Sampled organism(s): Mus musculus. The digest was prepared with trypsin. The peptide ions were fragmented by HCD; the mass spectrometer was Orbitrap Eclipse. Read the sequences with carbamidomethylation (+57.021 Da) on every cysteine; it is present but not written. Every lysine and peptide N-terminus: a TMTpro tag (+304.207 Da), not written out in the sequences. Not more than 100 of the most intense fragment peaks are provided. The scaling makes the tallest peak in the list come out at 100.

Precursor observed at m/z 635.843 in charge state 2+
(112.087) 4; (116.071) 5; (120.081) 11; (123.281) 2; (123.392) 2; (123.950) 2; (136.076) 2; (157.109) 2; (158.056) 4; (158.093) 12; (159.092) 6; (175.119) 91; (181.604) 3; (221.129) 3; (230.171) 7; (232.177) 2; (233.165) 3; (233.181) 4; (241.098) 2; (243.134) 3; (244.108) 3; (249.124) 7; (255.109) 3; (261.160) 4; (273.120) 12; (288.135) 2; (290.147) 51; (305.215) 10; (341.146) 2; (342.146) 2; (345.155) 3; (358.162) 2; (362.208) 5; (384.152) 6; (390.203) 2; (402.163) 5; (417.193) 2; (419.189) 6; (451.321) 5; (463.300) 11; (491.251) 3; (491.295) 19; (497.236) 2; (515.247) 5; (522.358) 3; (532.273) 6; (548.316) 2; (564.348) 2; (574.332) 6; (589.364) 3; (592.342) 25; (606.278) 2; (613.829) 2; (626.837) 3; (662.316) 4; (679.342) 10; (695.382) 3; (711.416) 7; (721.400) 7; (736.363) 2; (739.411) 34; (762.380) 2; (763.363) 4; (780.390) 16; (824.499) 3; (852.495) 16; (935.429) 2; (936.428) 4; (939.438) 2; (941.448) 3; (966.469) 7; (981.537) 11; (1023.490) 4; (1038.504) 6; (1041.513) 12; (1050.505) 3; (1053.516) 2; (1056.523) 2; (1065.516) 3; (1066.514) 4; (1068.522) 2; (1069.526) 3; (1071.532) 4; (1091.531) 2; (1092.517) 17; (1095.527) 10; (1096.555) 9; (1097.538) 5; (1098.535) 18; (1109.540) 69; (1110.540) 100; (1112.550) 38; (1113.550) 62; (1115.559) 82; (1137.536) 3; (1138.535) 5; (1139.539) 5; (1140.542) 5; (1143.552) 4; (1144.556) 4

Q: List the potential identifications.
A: WTFLEDR (secure)

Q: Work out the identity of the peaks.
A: y1 (175.119), y2 (290.147), y3 (419.189), y4 (532.273), y5 (679.342), y6 (780.390), b1 (491.295), b2 (592.342), b3 (739.411), b4 (852.495), b5 (981.537), b6 (1096.555), y1-H2O (157.109), y1-NH3 (158.093), y2-NH3 (273.120), y3-NH3 (402.163), y4-NH3 (515.247), y5-NH3 (662.316), y6-H2O (762.380), y6-NH3 (763.363), b2-H2O (574.332), b3-H2O (721.400), a1 (463.300), a2 (564.348), a3 (711.416), a4 (824.499), precursor-H2O²⁺ (626.837), int(LED) (358.162), int(TFL) (362.208), int(FLE) (390.203), int(TFLE) (491.251), Imm-R-NH3 (112.087), Imm-F (120.081), Imm-W (159.092), whole tag (305.215)